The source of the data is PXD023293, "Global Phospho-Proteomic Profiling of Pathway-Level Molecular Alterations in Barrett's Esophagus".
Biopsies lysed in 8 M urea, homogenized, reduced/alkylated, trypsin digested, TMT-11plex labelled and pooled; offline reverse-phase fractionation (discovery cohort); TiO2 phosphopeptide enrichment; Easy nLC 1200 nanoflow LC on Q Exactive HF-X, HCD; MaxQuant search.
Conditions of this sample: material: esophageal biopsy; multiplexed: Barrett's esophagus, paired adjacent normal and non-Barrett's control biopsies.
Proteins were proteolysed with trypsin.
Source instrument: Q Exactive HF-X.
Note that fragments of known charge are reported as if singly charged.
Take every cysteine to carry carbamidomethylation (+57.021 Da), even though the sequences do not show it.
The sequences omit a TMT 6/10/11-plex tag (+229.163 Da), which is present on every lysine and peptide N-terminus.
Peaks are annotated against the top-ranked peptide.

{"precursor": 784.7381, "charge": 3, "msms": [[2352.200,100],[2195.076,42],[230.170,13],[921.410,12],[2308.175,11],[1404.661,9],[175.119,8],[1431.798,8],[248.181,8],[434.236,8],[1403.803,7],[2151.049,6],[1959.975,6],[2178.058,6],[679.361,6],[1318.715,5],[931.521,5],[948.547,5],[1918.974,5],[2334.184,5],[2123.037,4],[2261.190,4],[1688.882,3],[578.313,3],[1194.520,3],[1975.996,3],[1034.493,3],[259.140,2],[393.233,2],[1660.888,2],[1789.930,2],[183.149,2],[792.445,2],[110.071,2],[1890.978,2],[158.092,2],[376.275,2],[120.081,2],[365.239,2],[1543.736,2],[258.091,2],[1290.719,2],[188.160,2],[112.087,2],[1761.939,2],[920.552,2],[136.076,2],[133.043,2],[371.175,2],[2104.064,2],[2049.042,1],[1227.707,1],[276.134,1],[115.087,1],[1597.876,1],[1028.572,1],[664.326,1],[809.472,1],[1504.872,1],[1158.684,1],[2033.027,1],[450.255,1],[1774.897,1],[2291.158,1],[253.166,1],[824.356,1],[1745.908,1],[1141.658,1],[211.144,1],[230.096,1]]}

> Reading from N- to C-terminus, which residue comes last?
Arginine (R).

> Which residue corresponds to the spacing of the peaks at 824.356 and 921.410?
A residue mass of 97.053, that of proline (P), matches the observed gap of 97.054.

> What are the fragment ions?
175.119 -> y1; 434.236 -> y4; 664.326 -> y6; 824.356 -> y7; 921.410 -> y8; 1034.493 -> y9; 1194.520 -> y10; 1404.661 -> y12; 1774.897 -> y15; 1959.975 -> y17; 393.233 -> b1; 450.255 -> b2; 578.313 -> b3; 679.361 -> b4; 792.445 -> b5; 948.547 -> b6; 1158.684 -> b8; 1318.715 -> b9; 1431.798 -> b10; 1688.882 -> b12; 1789.930 -> b13; 1918.974 -> b14; 1975.996 -> b15; 158.092 -> y1-NH3; 259.140 -> y2-NH3; 1543.736 -> y13-NH3; 931.521 -> b6-NH3; 1028.572 -> b7-NH3; 1141.658 -> b8-NH3; 365.239 -> a1; 920.552 -> a6; 1290.719 -> a9; 1403.803 -> a10; 1660.888 -> a12; 1761.939 -> a13; 1890.978 -> a14; 2352.200 -> precursor; 371.175 -> int(PIC); 112.087 -> imm. R-NH3; 133.043 -> imm. C(cam); 136.076 -> imm. Y; 230.170 -> whole tag

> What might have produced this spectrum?
YGQTIRPICLPCTEGTTR [firm]

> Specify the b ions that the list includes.
b1, b2, b3, b4, b5, b6, b8, b9, b10, b12, b13, b14 and b15.

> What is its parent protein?
Complement factor B (CFB, P00751), residues 588 to 605.